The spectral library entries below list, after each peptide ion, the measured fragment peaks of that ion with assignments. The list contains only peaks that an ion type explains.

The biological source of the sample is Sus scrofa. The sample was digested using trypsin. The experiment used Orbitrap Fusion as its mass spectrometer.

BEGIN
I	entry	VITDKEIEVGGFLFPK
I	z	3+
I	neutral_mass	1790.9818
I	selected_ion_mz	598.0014
147.113 | 30.89 [y_1]
185.165 | 84.49 [a_2]
213.159 | 40.45 [b_2]
244.166 | 61.59 [y_2]
571.318 | 55.41 [b_11++]
765.427 | 100.00 [y_7]
790.429 | 63.94 [y_14++]
846.954 | 30.10 [y_15++]
864.489 | 33.17 [y_8]
910.481 | 33.10 [b_8-H2O]
928.497 | 51.61 [b_8]
993.549 | 41.44 [y_9]
END
How sure: secure, 99%

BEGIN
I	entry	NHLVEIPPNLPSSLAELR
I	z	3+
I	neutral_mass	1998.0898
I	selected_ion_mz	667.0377
175.119 | 1.59 [y_1]
185.092 | 1.57 [int. PS]
212.103 | 3.80 [int. PN]
252.109 | 6.92 [b_2]
288.203 | 5.83 [y_2]
309.156 | 19.35 [int. PPN]
325.187 | 1.92 [int. PNL]
335.698 | 1.15 [y_6-H2O++]
365.193 | 8.01 [b_3]
402.224 | 5.50 [b_7++]
417.246 | 1.54 [y_3]
422.240 | 10.02 [int. IPPN]
427.739 | 1.18 [y_8-H2O++]
436.746 | 20.36 [y_8++]
450.751 | 1.04 [b_8++]
464.262 | 5.90 [b_4]
488.283 | 5.77 [y_4]
493.289 | 1.72 [y_9++]
507.772 | 2.21 [b_9++]
555.803 | 1.35 [b_10-NH3++]
564.314 | 4.37 [b_10++]
565.310 | 1.46 [a_5]
576.281 | 2.01 [b_5-NH3]
593.305 | 23.78 [b_5]
598.837 | 1.50 [y_11++]
601.367 | 3.81 [y_5]
638.851 | 4.09 [y_12-NH3++]
647.363 | 27.64 [y_12++]
661.367 | 1.52 [precursor-NH3+++]
678.394 | 4.91 [a_6]
688.395 | 10.95 [y_6]
706.389 | 65.04 [b_6]
775.431 | 15.26 [y_7]
803.441 | 4.52 [b_7]
854.475 | 3.81 [y_8-H2O]
872.484 | 100.00 [y_8]
985.569 | 5.55 [y_9]
997.507 | 1.11 [b_9-NH3]
1014.536 | 15.45 [b_9]
1099.611 | 5.60 [y_10]
1110.590 | 1.63 [b_10-NH3]
1127.620 | 8.01 [b_10]
1179.638 | 1.31 [y_11-NH3]
1196.663 | 9.42 [y_11]
1293.705 | 1.15 [y_12]
END
How sure: secure, 99%

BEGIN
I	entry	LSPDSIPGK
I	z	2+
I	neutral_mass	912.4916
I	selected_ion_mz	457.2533
129.102 | 9.04 [y_1-H2O]
130.086 | 3.85 [y_1-NH3]
147.112 | 5.91 [y_1]
155.081 | 1.74 [int. PG]
157.097 | 1.74 [int. SP-CO]
173.128 | 21.78 [a_2]
185.092 | 4.00 [int. SP]
186.124 | 2.02 [y_2-H2O]
201.123 | 16.07 [b_2]
204.134 | 4.82 [y_2]
213.087 | 8.04 [int. PD]
282.109 | 2.29 [int. SPD-H2O]
283.176 | 3.78 [y_3-H2O]
300.119 | 6.78 [int. SPD]
301.187 | 60.82 [y_3]
348.191 | 5.36 [y_7-H2O++]
357.195 | 100.00 [y_7++]
385.208 | 4.85 [a_4]
395.195 | 6.00 [b_4-H2O]
400.712 | 4.97 [y_8++]
413.203 | 5.28 [b_4]
414.272 | 2.00 [y_4]
501.303 | 11.64 [y_5]
616.330 | 18.72 [y_6]
713.383 | 24.94 [y_7]
800.408 | 2.56 [y_8]
END
How sure: secure, 99%

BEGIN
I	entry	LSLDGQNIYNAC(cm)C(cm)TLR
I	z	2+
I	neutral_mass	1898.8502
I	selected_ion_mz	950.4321
173.129 | 8.92 [a_2]
175.120 | 11.62 [y_1]
201.124 | 11.79 [b_2]
296.199 | 11.56 [b_3-H2O]
300.132 | 4.54 [int. GQN]
316.150 | 7.73 [int. SLD]
389.252 | 8.41 [y_3]
429.237 | 6.77 [b_4]
550.265 | 5.71 [y_4]
710.360 | 8.40 [b_7-H2O]
711.295 | 14.78 [y_5]
728.363 | 11.83 [b_7]
782.325 | 24.82 [y_6]
823.427 | 5.71 [b_8-H2O]
841.441 | 7.50 [b_8]
896.368 | 42.69 [y_7]
941.921 | 8.08 [precursor-NH3++]
1059.433 | 100.00 [y_8]
1172.524 | 26.32 [y_9]
1286.563 | 42.63 [y_10]
1414.620 | 6.34 [y_11]
1415.623 | 7.50 [y_11 iso1]
1471.641 | 17.75 [y_12]
1472.644 | 17.80 [y_12 iso1]
1586.667 | 9.17 [y_13]
END
How sure: secure, 99%